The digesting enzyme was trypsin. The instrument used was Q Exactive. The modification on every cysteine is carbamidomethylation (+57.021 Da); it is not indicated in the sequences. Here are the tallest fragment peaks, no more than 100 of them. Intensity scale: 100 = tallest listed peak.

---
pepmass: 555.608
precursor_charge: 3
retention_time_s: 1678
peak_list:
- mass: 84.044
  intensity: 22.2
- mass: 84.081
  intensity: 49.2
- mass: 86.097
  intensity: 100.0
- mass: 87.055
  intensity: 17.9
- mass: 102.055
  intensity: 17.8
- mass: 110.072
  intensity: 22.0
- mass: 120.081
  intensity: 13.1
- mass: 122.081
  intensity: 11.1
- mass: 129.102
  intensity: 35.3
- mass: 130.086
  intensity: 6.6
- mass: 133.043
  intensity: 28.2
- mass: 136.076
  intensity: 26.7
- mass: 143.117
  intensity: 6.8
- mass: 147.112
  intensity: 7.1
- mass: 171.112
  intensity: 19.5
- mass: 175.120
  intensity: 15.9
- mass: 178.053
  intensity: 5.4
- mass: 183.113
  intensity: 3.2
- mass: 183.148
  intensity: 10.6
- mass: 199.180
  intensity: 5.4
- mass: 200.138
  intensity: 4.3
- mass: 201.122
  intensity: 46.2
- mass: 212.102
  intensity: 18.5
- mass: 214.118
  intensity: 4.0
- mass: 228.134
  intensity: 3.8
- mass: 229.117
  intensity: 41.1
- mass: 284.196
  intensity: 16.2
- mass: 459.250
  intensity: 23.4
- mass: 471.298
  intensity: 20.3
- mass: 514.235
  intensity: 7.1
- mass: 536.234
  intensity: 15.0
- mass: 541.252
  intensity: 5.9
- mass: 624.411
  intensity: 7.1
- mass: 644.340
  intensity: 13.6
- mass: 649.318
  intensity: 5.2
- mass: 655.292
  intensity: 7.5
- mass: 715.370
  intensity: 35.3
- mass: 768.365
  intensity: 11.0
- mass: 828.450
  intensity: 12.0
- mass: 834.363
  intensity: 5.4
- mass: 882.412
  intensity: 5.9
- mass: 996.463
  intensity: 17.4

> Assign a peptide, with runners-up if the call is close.
  VEVNNLNNLNNHDR (confidence 99%)

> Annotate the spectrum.
immonium E-H2O: 84.044
immonium L/I: 86.097
immonium N: 87.055
immonium E: 102.055
immonium H: 110.072
y1: 175.120
a2: 201.122
b2: 229.117
y4: 541.252
y5: 655.292
y6: 768.365
y7: 882.412
y8: 996.463

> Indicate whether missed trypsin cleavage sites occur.
None were missed.

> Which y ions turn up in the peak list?
y1, y4, y5, y6, y7 and y8.

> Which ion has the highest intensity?
The m/z 86.097 peak is immonium L/I, meaning the immonium ion of leucine or isoleucine.